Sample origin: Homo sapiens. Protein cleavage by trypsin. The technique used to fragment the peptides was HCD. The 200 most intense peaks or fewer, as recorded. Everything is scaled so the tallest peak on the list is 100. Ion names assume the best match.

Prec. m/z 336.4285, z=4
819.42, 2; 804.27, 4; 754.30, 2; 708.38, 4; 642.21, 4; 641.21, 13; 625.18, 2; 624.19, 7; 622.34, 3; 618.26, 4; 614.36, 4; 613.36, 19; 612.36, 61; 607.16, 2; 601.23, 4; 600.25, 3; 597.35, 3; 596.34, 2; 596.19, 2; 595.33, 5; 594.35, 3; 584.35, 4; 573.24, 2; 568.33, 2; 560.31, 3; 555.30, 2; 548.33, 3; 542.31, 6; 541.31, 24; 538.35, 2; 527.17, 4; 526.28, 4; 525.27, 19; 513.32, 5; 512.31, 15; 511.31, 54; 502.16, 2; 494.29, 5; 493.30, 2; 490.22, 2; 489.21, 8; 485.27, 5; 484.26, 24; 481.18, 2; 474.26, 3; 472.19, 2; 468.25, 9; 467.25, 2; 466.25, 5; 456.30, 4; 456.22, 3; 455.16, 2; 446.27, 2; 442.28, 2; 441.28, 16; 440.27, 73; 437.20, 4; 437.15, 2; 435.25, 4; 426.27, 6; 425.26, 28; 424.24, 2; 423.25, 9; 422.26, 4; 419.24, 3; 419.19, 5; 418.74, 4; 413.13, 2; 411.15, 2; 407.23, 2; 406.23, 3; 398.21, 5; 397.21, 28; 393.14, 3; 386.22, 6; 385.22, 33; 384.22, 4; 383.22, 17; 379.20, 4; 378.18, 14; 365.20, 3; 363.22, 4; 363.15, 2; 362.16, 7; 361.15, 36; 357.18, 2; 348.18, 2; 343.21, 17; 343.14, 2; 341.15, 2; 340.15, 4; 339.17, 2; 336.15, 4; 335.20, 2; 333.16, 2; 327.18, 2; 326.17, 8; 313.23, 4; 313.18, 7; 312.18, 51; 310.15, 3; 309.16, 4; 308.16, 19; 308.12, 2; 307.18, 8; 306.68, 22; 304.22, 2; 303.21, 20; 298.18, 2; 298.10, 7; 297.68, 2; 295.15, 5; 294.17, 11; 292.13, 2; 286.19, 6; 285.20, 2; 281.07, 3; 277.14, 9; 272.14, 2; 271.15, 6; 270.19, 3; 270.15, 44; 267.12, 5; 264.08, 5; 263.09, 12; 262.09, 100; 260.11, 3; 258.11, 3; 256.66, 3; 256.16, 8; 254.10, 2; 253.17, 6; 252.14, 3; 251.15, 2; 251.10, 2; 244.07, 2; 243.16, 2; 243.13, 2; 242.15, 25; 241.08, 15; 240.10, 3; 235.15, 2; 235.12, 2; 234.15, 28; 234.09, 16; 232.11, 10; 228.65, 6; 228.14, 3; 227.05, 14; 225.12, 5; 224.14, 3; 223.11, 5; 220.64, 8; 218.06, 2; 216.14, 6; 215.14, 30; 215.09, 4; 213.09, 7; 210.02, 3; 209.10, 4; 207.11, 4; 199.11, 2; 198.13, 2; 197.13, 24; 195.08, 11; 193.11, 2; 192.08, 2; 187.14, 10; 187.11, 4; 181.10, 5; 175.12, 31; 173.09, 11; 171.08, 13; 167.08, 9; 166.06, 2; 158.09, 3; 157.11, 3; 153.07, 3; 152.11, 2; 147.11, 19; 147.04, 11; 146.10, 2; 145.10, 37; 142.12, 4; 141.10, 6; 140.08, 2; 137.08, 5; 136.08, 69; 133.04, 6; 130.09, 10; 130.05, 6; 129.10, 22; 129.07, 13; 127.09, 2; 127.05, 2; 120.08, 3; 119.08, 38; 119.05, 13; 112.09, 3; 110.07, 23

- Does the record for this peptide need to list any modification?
  Yes. To report: carbamidomethylation on C2.

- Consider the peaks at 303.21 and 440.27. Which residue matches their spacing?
  gap=137.06; residue=histidine (H); residue mass=137.06

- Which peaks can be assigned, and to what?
  147.11  y1 +K
303.21  y2 +R
440.27  y3 +H
220.64  y3^2+
511.31  y4 +A
256.16  y4^2+
612.36  y5 +T
306.68  y5^2+
363.22  y6^2+ +I
541.31  y9^2+ +VQE
262.09  b2 +TC(+57.02)
361.15  b3 +V
489.21  b4 +Q
618.26  b5 +E
129.10  y1-18
130.09  y1-17
285.20  y2-18
286.19  y2-17
422.26  y3-18
423.25  y3-17
493.30  y4-18
594.35  y5-18
595.33  y5-17
297.68  y5-18^2+
418.74  y7-18^2+
244.07  b2-18
343.14  b3-18
472.19  b4-17
600.25  b5-18
601.23  b5-17
234.09  a2
333.16  a3
310.15  int. TAH
339.17  int. VQE-18
357.18  int. VQE
365.20  int. AHR
466.25  int. TAHR
110.07  Imm-H
112.09  Imm-R-17
133.04  Imm-C(cam)
256.66  y4^2+ isotope
263.09  b2 isotope
304.22  y2 isotope
307.18  y5^2+ isotope
362.16  b3 isotope
419.24  y7-18^2+ isotope
441.28  y3 isotope
442.28  y3 2nd isotope
512.31  y4 isotope
513.32  y4 2nd isotope
596.34  y5-17 isotope
613.36  y5 isotope
614.36  y5 2nd isotope

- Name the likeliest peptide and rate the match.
  TC(+57.02)VQEITAHRK - very strong, 99%

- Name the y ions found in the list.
  y1, y2, y3, y4, y5, y6 and y9.